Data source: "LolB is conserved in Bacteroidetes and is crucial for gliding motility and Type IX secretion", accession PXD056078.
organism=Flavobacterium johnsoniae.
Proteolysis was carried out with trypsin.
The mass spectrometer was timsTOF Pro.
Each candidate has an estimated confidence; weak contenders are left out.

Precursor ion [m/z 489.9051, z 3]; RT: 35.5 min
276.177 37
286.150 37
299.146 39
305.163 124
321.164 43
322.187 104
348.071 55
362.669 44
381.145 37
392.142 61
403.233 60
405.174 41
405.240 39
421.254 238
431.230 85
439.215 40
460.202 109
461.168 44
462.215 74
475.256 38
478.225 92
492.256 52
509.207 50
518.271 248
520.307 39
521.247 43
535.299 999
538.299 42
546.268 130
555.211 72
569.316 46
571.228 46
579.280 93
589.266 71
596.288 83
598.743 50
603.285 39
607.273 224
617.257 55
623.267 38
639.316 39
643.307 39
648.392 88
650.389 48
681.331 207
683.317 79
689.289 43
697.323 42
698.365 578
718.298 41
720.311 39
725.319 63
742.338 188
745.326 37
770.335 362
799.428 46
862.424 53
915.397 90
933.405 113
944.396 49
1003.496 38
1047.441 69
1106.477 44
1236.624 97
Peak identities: 322.187 y2 | 421.254 y3 | 535.299 y4 | 698.365 y5 | 478.225 b4 | 607.273 b5 | 770.335 b6 | 933.405 b7 | 1047.441 b8 | 305.163 y2-NH3 | 518.271 y4-NH3 | 681.331 y5-NH3 | 589.266 b5-H2O | 915.397 b7-H2O | 579.280 a5 | 742.338 a6 | 392.142 internal FDE | 555.211 internal FDEY
Sequence: SKFDEYYNVFR (confidence 0.99)
Mods: none
Formula: C69H94N16O20
Precursor error: +7.1 ppm
Share of listed intensity explained: 62%
Backbone bonds with an ion: 6 of 10
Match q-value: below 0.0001
Neutral mass: 1466.693 Da